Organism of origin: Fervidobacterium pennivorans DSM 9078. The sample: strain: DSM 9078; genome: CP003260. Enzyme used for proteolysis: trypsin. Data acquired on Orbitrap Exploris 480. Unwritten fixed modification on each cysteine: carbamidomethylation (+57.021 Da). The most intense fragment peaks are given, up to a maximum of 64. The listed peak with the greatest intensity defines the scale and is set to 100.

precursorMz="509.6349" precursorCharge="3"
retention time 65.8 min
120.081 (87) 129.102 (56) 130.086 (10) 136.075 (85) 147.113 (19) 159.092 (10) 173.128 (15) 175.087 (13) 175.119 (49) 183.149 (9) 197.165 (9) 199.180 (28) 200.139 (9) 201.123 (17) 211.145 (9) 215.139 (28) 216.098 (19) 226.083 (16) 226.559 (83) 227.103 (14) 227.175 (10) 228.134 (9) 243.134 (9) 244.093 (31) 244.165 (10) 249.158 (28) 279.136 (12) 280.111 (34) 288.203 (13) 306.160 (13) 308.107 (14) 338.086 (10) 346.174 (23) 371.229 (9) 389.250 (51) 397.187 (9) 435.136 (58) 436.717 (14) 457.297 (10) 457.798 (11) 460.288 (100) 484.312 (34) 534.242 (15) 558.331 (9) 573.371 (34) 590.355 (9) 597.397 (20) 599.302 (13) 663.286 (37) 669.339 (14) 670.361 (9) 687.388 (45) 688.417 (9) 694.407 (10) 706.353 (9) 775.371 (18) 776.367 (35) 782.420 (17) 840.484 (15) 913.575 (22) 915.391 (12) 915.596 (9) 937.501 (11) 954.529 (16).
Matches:
1) KLEILNENIATLR	0.99
Mods: none | Elemental formula: C67H119N19O21 | Monoisotopic mass: 1525.8828 Da | Precursor error: +0.1 ppm | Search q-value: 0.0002 | Protein match: Chromosome partition protein Smc (smc, H9UEK4) | Residues: 798-810 | Precursor neutral mass: 1525.883 Da | Order not shown by the fragments: K1-E3, N6-E7
Assigned peaks: 175.119 is y1, 288.203 is y2, 371.229 is b3, 389.250 is y3, 460.288 is y4, 484.312 is b4, 573.371 is y5, 597.397 is b5, 694.407 is b6-NH3, 840.484 is b7, 937.501 is b8-NH3, 954.529 is b8